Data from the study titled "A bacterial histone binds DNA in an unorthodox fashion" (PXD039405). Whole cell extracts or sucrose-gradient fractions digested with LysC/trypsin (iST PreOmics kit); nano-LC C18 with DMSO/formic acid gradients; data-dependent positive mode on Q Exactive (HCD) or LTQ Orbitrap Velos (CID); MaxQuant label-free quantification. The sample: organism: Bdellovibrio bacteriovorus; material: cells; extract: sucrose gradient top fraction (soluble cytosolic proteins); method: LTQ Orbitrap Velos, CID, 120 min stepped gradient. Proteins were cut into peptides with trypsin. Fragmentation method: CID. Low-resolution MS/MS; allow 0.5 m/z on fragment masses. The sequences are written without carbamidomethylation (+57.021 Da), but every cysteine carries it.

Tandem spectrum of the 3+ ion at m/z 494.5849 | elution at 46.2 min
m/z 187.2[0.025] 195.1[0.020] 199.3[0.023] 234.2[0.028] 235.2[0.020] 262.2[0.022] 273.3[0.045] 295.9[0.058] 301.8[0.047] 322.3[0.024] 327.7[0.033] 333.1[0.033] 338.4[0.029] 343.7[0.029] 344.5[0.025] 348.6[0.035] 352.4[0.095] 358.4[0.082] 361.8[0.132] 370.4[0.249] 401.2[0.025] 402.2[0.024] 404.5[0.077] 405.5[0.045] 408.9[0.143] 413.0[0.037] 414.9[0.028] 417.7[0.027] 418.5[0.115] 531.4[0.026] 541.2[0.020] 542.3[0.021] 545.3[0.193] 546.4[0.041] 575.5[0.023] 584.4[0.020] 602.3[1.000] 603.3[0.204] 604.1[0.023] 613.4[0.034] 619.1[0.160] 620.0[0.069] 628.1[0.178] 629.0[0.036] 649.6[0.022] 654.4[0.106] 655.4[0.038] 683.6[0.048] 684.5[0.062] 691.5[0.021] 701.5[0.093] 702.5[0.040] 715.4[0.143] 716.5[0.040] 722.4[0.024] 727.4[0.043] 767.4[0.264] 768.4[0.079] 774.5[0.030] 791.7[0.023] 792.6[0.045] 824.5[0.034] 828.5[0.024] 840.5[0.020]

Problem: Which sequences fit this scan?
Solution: LAHQGM(ox)ILGPDGEK (confidence 99%)

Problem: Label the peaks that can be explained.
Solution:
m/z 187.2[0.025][?] 195.1[0.020][?] 199.3[0.023][?] 234.2[0.028][?] 235.2[0.020][?] 262.2[0.022][?] 273.3[0.045][?] 295.9[0.058][?] 301.8[0.047][?] 322.3[0.024][b3] 327.7[0.033][?] 333.1[0.033][y3] 338.4[0.029][?] 343.7[0.029][?] 344.5[0.025][?] 348.6[0.035][?] 352.4[0.095][?] 358.4[0.082][y7²⁺] 361.8[0.132][?] 370.4[0.249][?] 401.2[0.025][?] 402.2[0.024][?] 404.5[0.077][?] 405.5[0.045][?] 408.9[0.143][?] 413.0[0.037][?] 414.9[0.028][?] 417.7[0.027][?] 418.5[0.115][?] 531.4[0.026][?] 541.2[0.020][?] 542.3[0.021][?] 545.3[0.193][y5] 546.4[0.041][y5 iso1] 575.5[0.023][?] 584.4[0.020][?] 602.3[1.000][y6] 603.3[0.204][y6 iso1] 604.1[0.023][?] 613.4[0.034][?] 619.1[0.160][?] 620.0[0.069][?] 628.1[0.178][?] 629.0[0.036][?] 649.6[0.022][?] 654.4[0.106][b6] 655.4[0.038][b6 iso1] 683.6[0.048][?] 684.5[0.062][?] 691.5[0.021][?] 701.5[0.093][?] 702.5[0.040][?] 715.4[0.143][y7] 716.5[0.040][y7 iso1] 722.4[0.024][?] 727.4[0.043][?] 767.4[0.264][b7] 768.4[0.079][b7 iso1] 774.5[0.030][?] 791.7[0.023][?] 792.6[0.045][?] 824.5[0.034][?] 828.5[0.024][y8] 840.5[0.020][?]

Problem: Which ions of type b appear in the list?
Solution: b3, b6 and b7.

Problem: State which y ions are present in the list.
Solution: y3, y5, y6, y7 and y8.